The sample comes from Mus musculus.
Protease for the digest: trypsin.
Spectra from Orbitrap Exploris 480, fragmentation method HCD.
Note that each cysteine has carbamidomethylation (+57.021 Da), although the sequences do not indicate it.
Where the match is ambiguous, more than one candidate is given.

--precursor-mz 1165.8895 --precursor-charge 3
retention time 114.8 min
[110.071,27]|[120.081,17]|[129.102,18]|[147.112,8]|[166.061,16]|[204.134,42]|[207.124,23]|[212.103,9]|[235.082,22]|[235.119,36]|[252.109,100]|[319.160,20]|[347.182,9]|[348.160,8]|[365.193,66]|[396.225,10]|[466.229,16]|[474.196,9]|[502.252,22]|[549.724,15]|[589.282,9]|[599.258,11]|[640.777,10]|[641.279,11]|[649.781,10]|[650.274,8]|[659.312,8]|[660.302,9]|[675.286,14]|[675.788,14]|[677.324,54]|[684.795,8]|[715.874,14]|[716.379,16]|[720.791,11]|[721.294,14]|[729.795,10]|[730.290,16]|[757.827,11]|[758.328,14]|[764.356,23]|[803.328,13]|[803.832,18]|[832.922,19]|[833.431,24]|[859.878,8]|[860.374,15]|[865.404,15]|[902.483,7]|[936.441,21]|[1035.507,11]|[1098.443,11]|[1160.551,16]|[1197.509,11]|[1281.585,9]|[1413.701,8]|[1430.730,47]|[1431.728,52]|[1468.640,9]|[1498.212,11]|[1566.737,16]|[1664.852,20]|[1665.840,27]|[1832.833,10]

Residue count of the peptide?
31 residues in total.

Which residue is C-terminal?
K = lysine.

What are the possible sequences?
NHIHSCFSDVTCFLLPHPGLQVATSPNFDGK
Confidence in the match: 0.99

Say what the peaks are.
imm. H at 110.071, imm. F at 120.081, y1-H2O+ at 129.102, y1+ at 147.112, y2+ at 204.134, internal PH-CO at 207.124, internal PN at 212.103, b2-NH3+ at 235.082, internal PH at 235.119, b2+ at 252.109, y3+ at 319.160, b3-H2O+ at 347.182, b3+ at 365.193, internal PGLQ at 396.225, y4+ at 466.229, internal PNFD at 474.196, b4+ at 502.252, b9++ at 549.724, b5+ at 589.282, b10++ at 599.258, b11-H2O++ at 640.777, b11-H2O++ isotope at 641.279, b11++ at 649.781, y6-H2O+ at 659.312, y6-NH3+ at 660.302, y6+ at 677.324, b12-H2O++ at 720.791, b12-H2O++ isotope at 721.294, b12++ at 729.795, y7+ at 764.356, b13++ at 803.328, b13++ isotope at 803.832, y16++ at 832.922, b14++ at 859.878, b14++ isotope at 860.374, y8+ at 865.404, y9+ at 936.441, y10+ at 1035.507, b9+ at 1098.443, b10+ at 1197.509, y14-NH3+ at 1413.701, y14+ at 1430.730, y14+ isotope at 1431.728

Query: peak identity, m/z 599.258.
m/z: 599.258 | Ion: b10++ | Description: the first 10 residues (NHIHSCFSDV), charge 2+

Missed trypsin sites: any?
Missed sites: 0.

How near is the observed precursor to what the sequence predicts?
Error in ppm: -0.9 (calculated m/z 1165.8906).